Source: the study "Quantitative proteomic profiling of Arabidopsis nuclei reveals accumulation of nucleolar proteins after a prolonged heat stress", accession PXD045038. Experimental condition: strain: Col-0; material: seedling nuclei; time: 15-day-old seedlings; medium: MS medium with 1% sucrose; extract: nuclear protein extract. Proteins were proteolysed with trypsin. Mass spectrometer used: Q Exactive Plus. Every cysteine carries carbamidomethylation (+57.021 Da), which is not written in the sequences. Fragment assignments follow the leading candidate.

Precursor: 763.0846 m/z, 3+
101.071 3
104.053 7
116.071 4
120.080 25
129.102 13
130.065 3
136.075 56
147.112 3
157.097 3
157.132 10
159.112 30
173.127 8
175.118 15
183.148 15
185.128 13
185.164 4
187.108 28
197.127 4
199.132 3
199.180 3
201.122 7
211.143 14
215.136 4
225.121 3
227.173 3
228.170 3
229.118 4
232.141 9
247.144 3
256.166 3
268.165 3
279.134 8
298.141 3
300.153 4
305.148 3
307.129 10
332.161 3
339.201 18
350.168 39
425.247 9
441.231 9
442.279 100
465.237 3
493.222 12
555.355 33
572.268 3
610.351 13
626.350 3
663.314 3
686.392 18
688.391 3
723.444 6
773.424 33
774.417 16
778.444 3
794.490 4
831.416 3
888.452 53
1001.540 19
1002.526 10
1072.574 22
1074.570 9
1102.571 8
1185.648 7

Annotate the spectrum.
ion	m/z
Imm-Q	101.071
Imm-M	104.053
Imm-Y	136.075
internal IA-CO	157.132
a2	159.112
y1	175.118
internal PL-CO	183.148
internal IA	185.128
b2	187.108
internal LI-CO	199.180
internal ID-CO	201.122
internal PL	211.143
internal LI	227.173
internal ID	229.118
y2	232.141
internal PIG	268.165
internal YE[Methyl]-CO	279.134
internal AID	300.153
internal YE[Methyl]	307.129
b3-H2O	332.161
internal PLQ	339.201
b3	350.168
y4-NH3	425.247
y4	442.279
b4	493.222
y5	555.355
b5-H2O	572.268
internal PLQTGL	610.351
y6	686.392
y7	773.424
b7	831.416
y8	888.452
y9	1001.540
y10	1072.574
a10	1074.570
b10	1102.571
y11	1185.648

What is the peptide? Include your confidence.
1. SVYE[Methyl]PLQTGLIAIDSMIPIGR | probable

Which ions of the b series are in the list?
b2, b3, b4, b7 and b10.

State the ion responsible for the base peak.
The ion y4 gives the peak at m/z 442.279; it corresponds to the last 4 residues (PIGR), charge 1+.

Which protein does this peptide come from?
ATP synthase subunit alpha, chloroplastic (atpA, P56757), residues 142 to 162.

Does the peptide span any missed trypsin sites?
No missed cleavages.